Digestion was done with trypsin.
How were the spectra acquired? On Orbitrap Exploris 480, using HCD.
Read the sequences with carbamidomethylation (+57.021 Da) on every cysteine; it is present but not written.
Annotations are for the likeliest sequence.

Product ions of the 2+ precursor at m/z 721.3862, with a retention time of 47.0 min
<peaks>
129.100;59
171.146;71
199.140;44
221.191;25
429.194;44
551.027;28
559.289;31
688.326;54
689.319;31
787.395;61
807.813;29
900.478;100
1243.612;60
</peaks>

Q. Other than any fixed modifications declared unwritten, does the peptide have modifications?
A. No.

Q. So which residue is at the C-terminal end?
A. R (arginine).

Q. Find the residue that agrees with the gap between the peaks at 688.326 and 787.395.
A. The residue matching the gap of 99.069 is valine (V), residue mass 99.068.

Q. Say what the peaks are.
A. 559.289 y5 | 688.326 y6 +E | 787.395 y7 +V | 900.478 y8 +L | 1243.612 y11 +DDI | 199.140 b2 +VV | 429.194 b4 +DD | 171.146 a2

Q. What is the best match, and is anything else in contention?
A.
1. VVDDILVEQGAQR | 99%